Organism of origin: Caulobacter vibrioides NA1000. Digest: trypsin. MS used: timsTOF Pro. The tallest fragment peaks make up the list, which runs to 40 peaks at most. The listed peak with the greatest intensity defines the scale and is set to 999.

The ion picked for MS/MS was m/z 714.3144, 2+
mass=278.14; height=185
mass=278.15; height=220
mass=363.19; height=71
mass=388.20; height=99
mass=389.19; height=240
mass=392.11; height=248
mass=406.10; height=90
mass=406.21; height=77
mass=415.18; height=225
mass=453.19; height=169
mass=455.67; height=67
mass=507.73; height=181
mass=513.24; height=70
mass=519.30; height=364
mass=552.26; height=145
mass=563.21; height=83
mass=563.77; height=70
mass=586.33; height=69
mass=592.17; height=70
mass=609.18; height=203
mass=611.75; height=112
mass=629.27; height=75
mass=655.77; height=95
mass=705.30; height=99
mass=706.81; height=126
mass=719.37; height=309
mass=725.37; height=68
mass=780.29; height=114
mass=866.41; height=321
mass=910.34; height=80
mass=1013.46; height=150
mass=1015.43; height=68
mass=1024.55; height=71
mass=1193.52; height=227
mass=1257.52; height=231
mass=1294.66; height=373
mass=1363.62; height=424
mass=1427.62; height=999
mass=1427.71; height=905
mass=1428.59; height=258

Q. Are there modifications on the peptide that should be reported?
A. Yes, specifically oxidation on M5 and oxidation on M6.

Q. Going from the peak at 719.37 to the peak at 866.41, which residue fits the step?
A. Between the peaks lies a gap of 147.04, matching methionine (M) with oxidation, for which the residue mass is 147.04.

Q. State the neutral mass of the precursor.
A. The calculation (m/z − 1.00728) × 2 returns 1426.614 Da.

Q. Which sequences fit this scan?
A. VADEM(ox)M(ox)AELQMK
Reliability: 99%

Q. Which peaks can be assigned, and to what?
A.
parent	1427.62
y(4)	519.30
y(7)	866.41
y(6)	719.37
int DEM(ox)	392.11
y(3)-NH3	389.19
y(10)	1257.52
y(10)-CH4SO	1193.52
b(4)	415.18
y(2)	278.15
y(8)	1013.46
b(7)	780.29
parent-H2O²⁺	705.30
y(11)-H2O²⁺	655.77
y(3)	406.21
y(10)²⁺	629.27

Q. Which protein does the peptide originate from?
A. DNA-directed RNA polymerase subunit beta' (rpoC, Q9AAU1), residues 693 to 704.

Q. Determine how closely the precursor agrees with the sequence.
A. 0.0 ppm, based on a calculated m/z of 714.3144.

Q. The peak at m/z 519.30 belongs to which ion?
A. m/z 519.30 is due to y(4), that is, the last 4 residues (LQMK), charge 1+.

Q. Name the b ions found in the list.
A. b4 and b7.